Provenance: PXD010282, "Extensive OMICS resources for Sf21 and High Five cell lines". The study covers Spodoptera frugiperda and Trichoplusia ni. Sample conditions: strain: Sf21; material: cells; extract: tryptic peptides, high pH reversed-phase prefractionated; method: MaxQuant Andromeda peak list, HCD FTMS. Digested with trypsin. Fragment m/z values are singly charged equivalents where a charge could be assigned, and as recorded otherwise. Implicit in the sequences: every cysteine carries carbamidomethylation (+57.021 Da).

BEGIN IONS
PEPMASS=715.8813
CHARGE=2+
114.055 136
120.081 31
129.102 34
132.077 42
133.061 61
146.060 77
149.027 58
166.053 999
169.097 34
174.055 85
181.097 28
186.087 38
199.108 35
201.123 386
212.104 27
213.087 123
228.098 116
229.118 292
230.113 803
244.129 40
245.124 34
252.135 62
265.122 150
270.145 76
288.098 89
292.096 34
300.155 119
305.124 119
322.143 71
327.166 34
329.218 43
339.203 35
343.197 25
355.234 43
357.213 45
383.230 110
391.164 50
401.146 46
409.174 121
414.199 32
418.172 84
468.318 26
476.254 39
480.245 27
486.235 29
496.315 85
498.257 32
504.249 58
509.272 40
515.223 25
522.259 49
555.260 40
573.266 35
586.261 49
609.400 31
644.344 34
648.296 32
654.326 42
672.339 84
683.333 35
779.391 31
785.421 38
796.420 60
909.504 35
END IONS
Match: DLANPTALLLSGVM[Oxidation] (prob. 99%)
Theoretical neutral mass: 1429.7487 Da | Mass error: -0.4 ppm | Intensity explained: 53% | Bond coverage: 10 of 13 | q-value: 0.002 | Stretches of unproven order: D1-L2, P5-A7
Ion assignments:
166.05,y1
181.10,int(PT-H2O)
186.09,int(AN)
199.11,int(PT)
201.12,a2
212.10,int(NP)
229.12,b2
244.13,int(SGV)
252.14,int(PTA-H2O)
265.12,y2
270.15,int(PTA)
300.16,b3
322.14,y3
357.21,int(LSGV)
383.23,int(PTAL)
391.16,y4-H2O
409.17,y4
414.20,b4
496.32,int(PTALL)
504.25,y5-H2O
522.26,y5
609.40,int(PTALLL)
683.33,b7
779.39,b8-NH3
796.42,b8
909.50,b9